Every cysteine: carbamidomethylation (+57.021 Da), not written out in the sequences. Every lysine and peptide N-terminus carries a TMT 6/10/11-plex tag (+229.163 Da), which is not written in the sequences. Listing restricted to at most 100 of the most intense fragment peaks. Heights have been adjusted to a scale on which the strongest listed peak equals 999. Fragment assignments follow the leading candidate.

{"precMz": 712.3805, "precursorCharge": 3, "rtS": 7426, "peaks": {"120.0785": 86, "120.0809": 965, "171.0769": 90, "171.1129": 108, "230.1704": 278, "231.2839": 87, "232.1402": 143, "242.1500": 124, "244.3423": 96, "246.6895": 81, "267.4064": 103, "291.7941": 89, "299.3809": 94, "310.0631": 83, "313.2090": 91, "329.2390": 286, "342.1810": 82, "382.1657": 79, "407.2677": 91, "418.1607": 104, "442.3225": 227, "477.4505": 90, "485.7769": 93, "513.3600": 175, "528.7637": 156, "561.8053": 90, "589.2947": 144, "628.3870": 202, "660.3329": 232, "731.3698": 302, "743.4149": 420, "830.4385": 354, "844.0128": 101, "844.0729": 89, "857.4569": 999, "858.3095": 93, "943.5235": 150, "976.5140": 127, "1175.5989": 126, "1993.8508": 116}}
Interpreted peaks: 232.14 y2 +GR; 589.29 y5 +VEE; 660.33 y6 +A; 731.37 y7 +A; 830.44 y8 +V; 943.52 y9 +I; 329.24 b1 +V; 442.32 b2 +L; 513.36 b3 +A; 628.39 b4 +D; 743.41 b5 +D; 857.46 b6 +N; 171.11 internal VA; 242.15 internal VAA; 120.08 immonium F; 230.17 cleaved tag
Suggested sequence: VLADDNFSTIVAAVEEGR - very strong
Modifications: only the fixed ones; Chemical formula: C90[13C]4H152N23[15N]O32; Calculated mass: 2134.1109 Da; Mass error: +4.1 ppm; Explained intensity: 69%; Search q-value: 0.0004; Measured neutral mass: 2134.120 Da; Specificity: one end was not made by the enzyme

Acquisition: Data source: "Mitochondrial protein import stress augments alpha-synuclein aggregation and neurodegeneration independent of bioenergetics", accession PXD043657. The sample was obtained from Mus musculus. Sample details: material: spinal cord, Triton X-100 insoluble fraction; extract: 0.5% Triton X-100 insoluble fraction. The digestion used trypsin. Acquisition instrument: Orbitrap Fusion Lumos.